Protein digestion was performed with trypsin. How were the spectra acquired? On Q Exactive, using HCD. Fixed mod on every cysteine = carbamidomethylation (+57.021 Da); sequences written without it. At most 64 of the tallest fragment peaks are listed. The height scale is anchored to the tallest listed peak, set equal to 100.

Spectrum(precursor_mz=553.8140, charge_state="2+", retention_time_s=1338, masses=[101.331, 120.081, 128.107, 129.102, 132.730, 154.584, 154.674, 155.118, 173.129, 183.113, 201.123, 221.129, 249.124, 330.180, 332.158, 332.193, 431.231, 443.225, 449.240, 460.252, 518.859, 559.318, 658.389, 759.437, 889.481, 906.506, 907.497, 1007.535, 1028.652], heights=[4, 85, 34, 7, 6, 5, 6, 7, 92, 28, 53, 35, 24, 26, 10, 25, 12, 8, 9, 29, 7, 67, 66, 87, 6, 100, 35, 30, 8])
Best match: VTFTVVQGQK [0.99]
Chemical formula: C50H83N13O15
Monoisotopic mass: 1105.6132 Da
Mass error: +0.3 ppm
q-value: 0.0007
Residues the ladder does not order: V1-T2, G8-K10
Assignments: 120.081 -> immonium F | 129.102 -> y1-H2O | 173.129 -> a2 | 183.113 -> b2-H2O | 201.123 -> b2 | 221.129 -> int(TF-CO) | 249.124 -> int(TF) | 330.180 -> b3-H2O | 332.193 -> y3 | 431.231 -> b4-H2O | 443.225 -> y4-NH3 | 449.240 -> b4 | 460.252 -> y4 | 559.318 -> y5 | 658.389 -> y6 | 759.437 -> y7 | 889.481 -> y8-NH3 | 906.506 -> y8